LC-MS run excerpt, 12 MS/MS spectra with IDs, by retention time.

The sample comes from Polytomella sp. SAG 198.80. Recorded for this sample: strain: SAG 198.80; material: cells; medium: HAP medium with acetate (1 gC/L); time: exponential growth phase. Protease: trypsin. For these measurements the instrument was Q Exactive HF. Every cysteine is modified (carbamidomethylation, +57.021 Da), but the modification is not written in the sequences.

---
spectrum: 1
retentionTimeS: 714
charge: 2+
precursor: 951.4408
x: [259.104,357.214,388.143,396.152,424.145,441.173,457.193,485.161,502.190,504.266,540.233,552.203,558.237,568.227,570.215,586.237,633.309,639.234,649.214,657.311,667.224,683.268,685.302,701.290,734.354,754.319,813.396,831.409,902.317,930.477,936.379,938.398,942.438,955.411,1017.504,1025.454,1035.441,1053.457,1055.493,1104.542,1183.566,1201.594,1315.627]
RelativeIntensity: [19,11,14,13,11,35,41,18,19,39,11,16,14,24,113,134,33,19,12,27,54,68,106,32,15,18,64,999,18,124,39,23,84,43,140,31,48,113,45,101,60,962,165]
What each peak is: [(831.41, "y_7+"), (1201.59, "y_11+"), (1315.63, "y_12+"), (1017.50, "y_9+"), (586.24, "PTEEE internal"), (930.48, "y_8+"), (570.22, "b_6-NH3+"), (1053.46, "b_11-H2O+"), (685.30, "PTEEEV internal"), (1104.54, "y_10+"), (942.44, "parent-H2O++"), (683.27, "b_7-H2O+"), (813.40, "y_7-H2O+"), (457.19, "PTEE internal"), (504.27, "y_4+"), (441.17, "b_5-NH3+"), (633.31, "y_5+"), (701.29, "b_7+"), (259.10, "SGN internal"), (734.35, "y_6+"), (388.14, "SGNE internal"), (357.21, "y_3-H2O+")]
Shortlist:
#1 QASGNENPSSVPTEEEVK (confidence 0.99)

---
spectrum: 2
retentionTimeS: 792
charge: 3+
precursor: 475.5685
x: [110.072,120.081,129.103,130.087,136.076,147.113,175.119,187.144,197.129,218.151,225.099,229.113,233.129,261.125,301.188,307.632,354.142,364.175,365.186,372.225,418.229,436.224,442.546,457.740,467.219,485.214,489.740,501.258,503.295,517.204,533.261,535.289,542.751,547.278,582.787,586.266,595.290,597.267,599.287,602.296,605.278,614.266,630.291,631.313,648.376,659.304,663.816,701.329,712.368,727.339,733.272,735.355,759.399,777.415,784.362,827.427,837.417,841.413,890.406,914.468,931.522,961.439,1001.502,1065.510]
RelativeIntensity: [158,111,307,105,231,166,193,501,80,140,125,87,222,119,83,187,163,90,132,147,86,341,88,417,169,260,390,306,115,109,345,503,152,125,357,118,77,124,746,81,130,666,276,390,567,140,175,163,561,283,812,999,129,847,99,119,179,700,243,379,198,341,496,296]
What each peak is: [(777.42, "y_7-CH4SO+"), (599.29, "y_5+"), (841.41, "y_7+"), (648.38, "y_6-CH4SO+"), (712.37, "y_6+"), (535.29, "y_5-CH4SO+"), (1001.50, "y_9-CH4SO+"), (457.74, "y_8-CH4SO++"), (489.74, "y_8++"), (533.26, "y_9++"), (961.44, "y_8-NH3+"), (436.22, "y_4+"), (129.10, "y_1-H2O+"), (501.26, "y_9-CH4SO++"), (1065.51, "y_9+"), (727.34, "PYSHEL internal"), (485.21, "PYSH internal"), (136.08, "Imm-Y"), (147.11, "y_1+"), (354.14, "SHE internal"), (110.07, "Imm-H"), (372.23, "y_4-CH4SO+"), (218.15, "y_2+"), (365.19, "y_3+"), (517.20, "YSHE internal"), (130.09, "y_1-NH3+"), (442.55, "y_11+++"), (301.19, "y_3-CH4SO+"), (197.13, "b_2+")]
Shortlist:
#1 VPYSHELYAM[Oxidation]AK (confidence 0.99)

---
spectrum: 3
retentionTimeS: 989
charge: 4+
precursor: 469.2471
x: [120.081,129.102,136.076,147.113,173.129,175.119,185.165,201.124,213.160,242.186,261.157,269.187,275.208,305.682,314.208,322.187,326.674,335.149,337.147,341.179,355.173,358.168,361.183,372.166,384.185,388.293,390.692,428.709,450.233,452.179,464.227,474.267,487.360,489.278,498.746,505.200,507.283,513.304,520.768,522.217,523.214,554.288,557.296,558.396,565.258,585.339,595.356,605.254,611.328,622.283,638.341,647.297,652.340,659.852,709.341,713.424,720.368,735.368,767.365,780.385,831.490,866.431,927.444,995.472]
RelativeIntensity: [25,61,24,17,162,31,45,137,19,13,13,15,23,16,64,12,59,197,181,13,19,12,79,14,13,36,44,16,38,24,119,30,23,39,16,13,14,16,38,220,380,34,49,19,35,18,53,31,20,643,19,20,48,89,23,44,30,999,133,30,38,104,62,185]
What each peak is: [(995.47, "y_8+"), (767.37, "y_6+"), (866.43, "y_7+"), (659.85, "y_11++"), (361.18, "y_3+"), (326.67, "y_5++"), (652.34, "y_5+"), (489.28, "y_4+"), (175.12, "y_1+"), (136.08, "Imm-Y"), (611.33, "y_10++"), (384.19, "y_6++")]
Shortlist:
#1 AGPSDKPLIEVDYKGER (confidence 0.99)

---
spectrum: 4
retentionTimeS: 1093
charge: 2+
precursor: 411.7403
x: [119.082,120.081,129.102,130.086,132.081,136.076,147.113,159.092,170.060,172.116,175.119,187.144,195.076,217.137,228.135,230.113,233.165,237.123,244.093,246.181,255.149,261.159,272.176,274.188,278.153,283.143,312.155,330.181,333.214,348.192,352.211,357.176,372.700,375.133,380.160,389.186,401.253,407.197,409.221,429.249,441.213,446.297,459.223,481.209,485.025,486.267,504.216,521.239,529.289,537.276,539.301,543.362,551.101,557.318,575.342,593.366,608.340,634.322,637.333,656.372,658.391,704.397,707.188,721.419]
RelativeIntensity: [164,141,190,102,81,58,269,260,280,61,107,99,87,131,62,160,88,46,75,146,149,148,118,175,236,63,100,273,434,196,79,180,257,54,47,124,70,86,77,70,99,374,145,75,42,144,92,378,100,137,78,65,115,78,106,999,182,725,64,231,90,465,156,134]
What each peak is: [(593.37, "y_5+"), (704.40, "y_6-NH3+"), (333.21, "y_3+"), (446.30, "y_4+"), (330.18, "FLS-H2O internal"), (147.11, "y_1+"), (348.19, "FLS internal"), (129.10, "y_1-H2O+"), (230.11, "b_2+"), (246.18, "y_2+"), (120.08, "Imm-F"), (721.42, "y_6+"), (130.09, "y_1-NH3+"), (352.21, "y_6-H2O++")]
Shortlist:
#1 TQFLSVK (confidence 0.99)

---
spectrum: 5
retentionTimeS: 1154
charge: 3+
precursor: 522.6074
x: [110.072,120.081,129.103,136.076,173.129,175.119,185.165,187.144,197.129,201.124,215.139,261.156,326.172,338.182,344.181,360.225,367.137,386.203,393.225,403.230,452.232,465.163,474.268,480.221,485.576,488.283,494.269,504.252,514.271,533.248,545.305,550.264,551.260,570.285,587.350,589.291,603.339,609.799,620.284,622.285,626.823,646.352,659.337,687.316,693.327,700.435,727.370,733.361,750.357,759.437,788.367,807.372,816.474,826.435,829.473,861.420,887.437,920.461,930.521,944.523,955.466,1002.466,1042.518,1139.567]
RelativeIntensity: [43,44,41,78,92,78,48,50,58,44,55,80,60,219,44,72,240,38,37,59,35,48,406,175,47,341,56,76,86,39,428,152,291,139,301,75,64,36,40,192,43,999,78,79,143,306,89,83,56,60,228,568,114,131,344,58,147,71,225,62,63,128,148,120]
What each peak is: [(646.35, "y_6+"), (807.37, "b_9+"), (545.31, "y_5+"), (474.27, "y_4+"), (551.26, "b_5+"), (367.14, "b_3+"), (480.22, "b_4+"), (693.33, "b_7+"), (175.12, "y_1+"), (920.46, "b_10+"), (944.52, "y_10+"), (759.44, "y_7+"), (403.23, "y_3+"), (197.13, "IT-H2O internal"), (750.36, "b_8+"), (215.14, "IT internal"), (187.14, "IT-CO internal"), (110.07, "Imm-H"), (533.25, "b_5-H2O+"), (386.20, "y_3-NH3+"), (393.23, "HIAA internal")]
Shortlist:
#1 DNHIAAAGGITAAVER (confidence 0.99)

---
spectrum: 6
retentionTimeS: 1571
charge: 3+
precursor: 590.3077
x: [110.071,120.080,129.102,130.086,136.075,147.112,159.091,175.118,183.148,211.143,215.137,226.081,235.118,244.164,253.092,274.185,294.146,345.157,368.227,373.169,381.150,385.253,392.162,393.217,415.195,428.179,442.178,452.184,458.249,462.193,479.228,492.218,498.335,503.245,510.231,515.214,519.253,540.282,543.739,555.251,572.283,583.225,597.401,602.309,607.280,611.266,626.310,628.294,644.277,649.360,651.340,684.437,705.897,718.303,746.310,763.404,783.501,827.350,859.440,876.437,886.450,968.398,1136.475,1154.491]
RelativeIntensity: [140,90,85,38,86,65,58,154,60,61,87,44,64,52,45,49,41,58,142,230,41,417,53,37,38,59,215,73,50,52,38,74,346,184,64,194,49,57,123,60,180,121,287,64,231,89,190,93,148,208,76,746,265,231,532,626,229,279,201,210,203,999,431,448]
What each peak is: [(968.40, "b_8-H2O+"), (684.44, "y_6+"), (763.40, "y_13++"), (1154.49, "b_10-H2O+"), (385.25, "y_3+"), (498.34, "y_4+"), (597.40, "y_5+"), (705.90, "y_12++"), (783.50, "y_7+"), (649.36, "y_11++"), (515.21, "NRED internal"), (175.12, "y_1+"), (368.23, "y_3-NH3+"), (226.08, "b_2-H2O+")]
Shortlist:
#1 ENDLNREDVSVIPIR (confidence 0.99)

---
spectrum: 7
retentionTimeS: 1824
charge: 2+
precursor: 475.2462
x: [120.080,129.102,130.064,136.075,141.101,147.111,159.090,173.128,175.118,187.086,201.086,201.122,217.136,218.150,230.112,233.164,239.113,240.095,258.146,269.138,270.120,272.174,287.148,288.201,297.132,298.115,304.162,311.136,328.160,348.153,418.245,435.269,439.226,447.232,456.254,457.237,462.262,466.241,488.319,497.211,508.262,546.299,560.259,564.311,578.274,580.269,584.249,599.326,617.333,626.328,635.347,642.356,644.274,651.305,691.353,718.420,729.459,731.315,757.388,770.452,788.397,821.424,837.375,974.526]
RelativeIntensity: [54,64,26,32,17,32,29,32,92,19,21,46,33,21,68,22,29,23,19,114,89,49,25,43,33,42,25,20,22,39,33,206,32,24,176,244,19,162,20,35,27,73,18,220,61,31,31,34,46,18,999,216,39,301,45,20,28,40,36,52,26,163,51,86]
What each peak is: [(635.35, "y_5+"), (564.31, "y_4+"), (435.27, "y_3+"), (821.42, "y_6+"), (466.24, "parent-H2O++"), (175.12, "y_1+"), (546.30, "y_4-H2O+"), (120.08, "Imm-F"), (617.33, "y_5-H2O+"), (288.20, "y_2+"), (298.12, "b_2-NH3+"), (644.27, "b_5-H2O+"), (348.15, "AEF internal"), (497.21, "b_4-H2O+"), (297.13, "b_2-H2O+"), (418.25, "y_3-NH3+"), (159.09, "Imm-W"), (287.15, "a_2+"), (201.09, "AE internal")]
Shortlist:
#1 QWAEFIR (confidence 0.99)

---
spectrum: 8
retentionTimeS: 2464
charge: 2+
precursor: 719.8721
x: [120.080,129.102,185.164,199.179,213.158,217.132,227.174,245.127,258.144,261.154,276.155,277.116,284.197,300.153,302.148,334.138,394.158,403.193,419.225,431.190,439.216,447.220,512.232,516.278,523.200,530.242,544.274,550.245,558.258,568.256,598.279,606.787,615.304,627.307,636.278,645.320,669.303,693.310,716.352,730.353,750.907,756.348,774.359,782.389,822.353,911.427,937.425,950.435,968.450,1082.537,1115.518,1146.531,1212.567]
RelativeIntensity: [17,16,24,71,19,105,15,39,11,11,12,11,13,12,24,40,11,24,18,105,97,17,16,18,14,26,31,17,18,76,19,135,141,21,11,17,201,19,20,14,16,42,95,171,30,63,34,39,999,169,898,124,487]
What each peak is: [(968.45, "y_8+"), (1115.52, "y_9+"), (1212.57, "y_10+"), (669.30, "y_5+"), (782.39, "y_6+"), (606.79, "y_10++"), (217.13, "PF-CO internal"), (431.19, "PFGE internal"), (439.22, "y_3+"), (568.26, "y_4+"), (199.18, "a_2+"), (911.43, "y_7+"), (334.14, "FGE internal"), (245.13, "PF internal"), (950.44, "y_8-H2O+"), (544.27, "PFGEI internal"), (302.15, "PFG internal"), (598.28, "y_10-NH3++"), (558.26, "y_9++"), (550.25, "y_4-H2O+"), (645.32, "PFGEIT internal"), (120.08, "Imm-F"), (447.22, "FGEI internal"), (129.10, "y_1-H2O+"), (227.17, "b_2+"), (523.20, "TEYE internal"), (276.16, "y_2+"), (300.15, "GEI internal"), (394.16, "TEY internal"), (258.14, "y_2-H2O+")]
Shortlist:
#1 IIPFGEITEYEK (confidence 0.99)

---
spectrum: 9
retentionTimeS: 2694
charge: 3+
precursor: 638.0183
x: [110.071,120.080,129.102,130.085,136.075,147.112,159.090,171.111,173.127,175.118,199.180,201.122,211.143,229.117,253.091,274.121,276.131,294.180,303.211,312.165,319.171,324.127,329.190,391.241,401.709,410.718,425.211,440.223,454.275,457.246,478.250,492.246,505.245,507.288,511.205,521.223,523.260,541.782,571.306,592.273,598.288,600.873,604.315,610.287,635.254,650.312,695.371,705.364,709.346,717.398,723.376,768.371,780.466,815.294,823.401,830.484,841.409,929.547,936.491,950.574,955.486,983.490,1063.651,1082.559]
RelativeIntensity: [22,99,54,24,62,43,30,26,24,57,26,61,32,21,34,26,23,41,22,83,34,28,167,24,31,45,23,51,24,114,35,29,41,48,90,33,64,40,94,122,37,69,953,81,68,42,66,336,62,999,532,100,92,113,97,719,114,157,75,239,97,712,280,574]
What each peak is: [(717.40, "y_6+"), (604.32, "y_5+"), (830.48, "y_7+"), (983.49, "b_9+"), (1082.56, "b_10+"), (723.38, "b_7+"), (705.36, "b_7-H2O+"), (329.19, "y_3+"), (929.55, "y_8+"), (592.27, "b_6-H2O+"), (457.25, "y_4+"), (120.08, "Imm-F"), (312.17, "y_3-NH3+"), (610.29, "b_6+"), (523.26, "b_5+"), (136.08, "Imm-Y"), (201.12, "SL internal"), (175.12, "y_1+"), (440.22, "y_4-NH3+"), (410.72, "b_8++"), (505.25, "b_5-H2O+"), (541.78, "b_10++"), (211.14, "LP internal"), (401.71, "b_8-H2O++"), (492.25, "b_9++"), (171.11, "GI internal"), (173.13, "SL-CO internal"), (276.13, "FQ internal"), (110.07, "Imm-H")]
Shortlist:
#1 SQGIHSLPYVIIFQPGR (confidence 0.99)

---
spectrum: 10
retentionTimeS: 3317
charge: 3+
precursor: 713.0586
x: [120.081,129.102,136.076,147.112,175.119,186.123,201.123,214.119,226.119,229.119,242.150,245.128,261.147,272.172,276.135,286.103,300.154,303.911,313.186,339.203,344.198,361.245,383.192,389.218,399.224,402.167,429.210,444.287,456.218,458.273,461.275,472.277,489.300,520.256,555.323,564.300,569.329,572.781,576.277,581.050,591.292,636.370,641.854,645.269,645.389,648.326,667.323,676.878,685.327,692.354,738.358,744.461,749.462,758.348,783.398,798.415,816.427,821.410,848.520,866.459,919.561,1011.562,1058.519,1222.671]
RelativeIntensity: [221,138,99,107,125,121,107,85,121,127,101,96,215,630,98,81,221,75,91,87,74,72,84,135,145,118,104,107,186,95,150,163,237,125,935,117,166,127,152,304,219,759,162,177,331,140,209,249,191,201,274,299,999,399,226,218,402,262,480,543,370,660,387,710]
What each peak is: [(749.46, "y_6+"), (636.37, "y_5+"), (1222.67, "y_11+"), (848.52, "y_7+"), (816.43, "b_8+"), (919.56, "y_8+"), (489.30, "y_4+"), (120.08, "Imm-F"), (300.15, "EAV internal"), (798.42, "b_8-H2O+"), (685.33, "b_7-H2O+"), (472.28, "y_4-NH3+"), (129.10, "y_1-H2O+"), (389.22, "IFQ internal"), (147.11, "y_1+"), (361.25, "y_3+")]
Shortlist:
#1 LGQVGTM[Oxidation]LVSSEAVIFQLTK (confidence 0.90)

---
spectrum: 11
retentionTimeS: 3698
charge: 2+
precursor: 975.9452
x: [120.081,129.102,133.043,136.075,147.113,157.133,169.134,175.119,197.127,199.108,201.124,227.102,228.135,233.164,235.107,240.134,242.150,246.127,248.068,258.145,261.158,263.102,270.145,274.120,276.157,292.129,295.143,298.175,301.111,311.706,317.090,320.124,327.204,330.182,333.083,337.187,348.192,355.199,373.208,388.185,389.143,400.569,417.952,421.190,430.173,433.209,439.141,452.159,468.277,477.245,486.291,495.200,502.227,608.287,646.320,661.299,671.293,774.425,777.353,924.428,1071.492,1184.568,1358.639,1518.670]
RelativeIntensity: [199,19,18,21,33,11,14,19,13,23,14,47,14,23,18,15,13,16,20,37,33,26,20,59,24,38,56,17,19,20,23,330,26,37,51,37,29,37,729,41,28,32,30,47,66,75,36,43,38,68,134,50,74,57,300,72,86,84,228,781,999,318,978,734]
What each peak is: [(1071.49, "y_8+"), (1358.64, "y_11+"), (924.43, "y_7+"), (1518.67, "y_12+"), (373.21, "y_3+"), (320.12, "b_3+"), (1184.57, "y_9+"), (646.32, "y_5+"), (777.35, "y_6+"), (120.08, "Imm-F"), (486.29, "y_4+"), (433.21, "b_4+"), (274.12, "LC internal"), (295.14, "FF internal"), (227.10, "PE internal"), (421.19, "FLC internal"), (468.28, "y_4-H2O+"), (292.13, "a_3+"), (355.20, "y_3-H2O+"), (330.18, "SIF-H2O internal"), (258.15, "y_2-H2O+"), (147.11, "y_1+"), (261.16, "FL internal"), (348.19, "SIF internal"), (263.10, "DF internal"), (276.16, "y_2+"), (199.11, "PE-CO internal"), (233.16, "FL-CO internal"), (248.07, "CS internal"), (129.10, "y_1-H2O+"), (235.11, "DF-CO internal"), (133.04, "Imm-C(cam)"), (246.13, "LC-CO internal"), (201.12, "SI internal")]
Shortlist:
#1 GDFLCSSIFFMCLPEK (confidence 0.99)

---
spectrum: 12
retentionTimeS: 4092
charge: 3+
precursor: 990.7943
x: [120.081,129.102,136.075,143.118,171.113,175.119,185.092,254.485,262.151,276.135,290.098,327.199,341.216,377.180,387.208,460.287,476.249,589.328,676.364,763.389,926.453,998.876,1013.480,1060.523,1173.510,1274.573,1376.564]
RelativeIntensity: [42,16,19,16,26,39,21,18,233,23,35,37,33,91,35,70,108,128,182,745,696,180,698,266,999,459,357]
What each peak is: [(1173.51, "y_10+"), (763.39, "y_7+"), (1013.48, "y_9+"), (926.45, "y_8+"), (1274.57, "y_11+"), (1060.52, "b_10+"), (262.15, "y_2+"), (676.36, "y_6+"), (589.33, "b_6+"), (476.25, "y_4+"), (377.18, "y_3+"), (120.08, "Imm-F"), (175.12, "y_1+"), (327.20, "QVV internal"), (290.10, "SSD internal"), (341.22, "b_4+"), (171.11, "b_2+"), (136.08, "Imm-Y"), (143.12, "a_2+")]
Shortlist:
#1 GILGFTDEQVVSSDFTTCSYSSIVDSR (confidence 0.99)